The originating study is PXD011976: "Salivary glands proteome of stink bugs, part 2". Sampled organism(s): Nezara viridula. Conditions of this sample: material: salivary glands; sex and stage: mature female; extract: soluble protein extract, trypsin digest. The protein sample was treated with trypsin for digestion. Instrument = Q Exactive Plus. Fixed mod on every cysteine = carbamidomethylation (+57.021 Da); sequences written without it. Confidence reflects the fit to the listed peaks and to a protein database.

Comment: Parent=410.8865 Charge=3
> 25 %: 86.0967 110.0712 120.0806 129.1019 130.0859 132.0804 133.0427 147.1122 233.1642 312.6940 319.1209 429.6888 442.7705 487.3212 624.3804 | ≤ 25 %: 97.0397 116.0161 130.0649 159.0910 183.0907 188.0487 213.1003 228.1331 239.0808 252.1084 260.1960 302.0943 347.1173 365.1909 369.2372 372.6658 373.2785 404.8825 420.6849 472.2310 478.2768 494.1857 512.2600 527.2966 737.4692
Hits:
#1 CWFIHNLLK: 99%
Formula: C59H87N15O12S
Calculated mass: 1229.6379 Da
Precursor mass error: -0.2 ppm
Matched intensity: 83%
Cleavages seen: 7 of 8
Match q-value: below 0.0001
Protein match: Ubiquitin-fold modifier-conjugating enzyme 1 (NEZAVI_LOCUS548, A0A9P0GV68)
Taxon: Nezara viridula
Measured neutral mass: 1229.638 Da
Residues the ladder does not order: C1-W2
Ion assignments:
- 86.0967: L/I immonium
- 110.0712: H immonium
- 120.0806: F immonium
- 129.1019: y1-H2O
- 130.0859: y1-NH3
- 133.0427: a1
- 147.1122: y1
- 159.0910: W immonium
- 228.1331: int(NL)
- 252.1084: int(HN)
- 260.1960: y2
- 312.6940: y5 2+
- 319.1209: a2
- 347.1173: b2
- 365.1909: int(IHN)
- 369.2372: y6 2+
- 372.6658: b5 2+
- 373.2785: y3
- 404.8825: parent-H2O 3+
- 420.6849: b6-H2O 2+
- 429.6888: b6 2+
- 442.7705: y7 2+
- 478.2768: int(IHNL)
- 487.3212: y4
- 494.1857: b3
- 512.2600: int(FIHN)
- 527.2966: y8-NH3 2+
- 624.3804: y5
- 737.4692: y6